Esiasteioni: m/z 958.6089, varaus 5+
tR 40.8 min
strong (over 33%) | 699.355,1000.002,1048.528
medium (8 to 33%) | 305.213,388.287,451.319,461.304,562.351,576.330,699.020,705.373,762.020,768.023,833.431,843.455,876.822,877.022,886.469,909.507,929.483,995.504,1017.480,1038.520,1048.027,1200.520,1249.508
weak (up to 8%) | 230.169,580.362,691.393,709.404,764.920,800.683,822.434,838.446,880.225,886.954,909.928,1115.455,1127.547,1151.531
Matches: {"(+304.21)-GVDEQS(+79.97)DS(+79.97)S(+79.97)EES(+79.97)EEEK(+304.21)PPEEDK(+304.21)EEEEEK(+304.21)": "very high"}
Precursor error: +0.4 ppm | Matched intensity: 71% | Backbone bonds with an ion: 17 of 27 | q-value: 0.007 | Protein: General transcription factor IIF subunit 1 (GTF2F1, P35269) | Precursor neutral mass: 4788.008 Da | Stretches of unproven order: G1-V2, S6-D7, S8-E13, P18-E19, K22-E24
Peak annotations:
305.213,cleaved tag
451.319,y1
461.304,b2
562.351,y2-H2O
576.330,b3
580.362,y2
691.393,y3-H2O
699.355,y12+++
705.373,b4
709.404,y3
764.920,y7++
822.434,y8++
833.431,b5
838.446,y4
843.455,y13+++
886.469,y14+++
886.954,y9++
929.483,y15+++
1000.002,y11++
1017.480,b7-H3PO4
1048.528,y12++
1115.455,b7

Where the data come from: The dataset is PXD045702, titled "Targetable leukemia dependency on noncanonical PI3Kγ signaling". Material from Homo sapiens was analysed. Experimental condition: extract: phosphopeptide enrichment (Fe-NTA). Enzymatic digestion was performed using trypsin. Fragmentation by HCD; spectra measured on Orbitrap Fusion Lumos.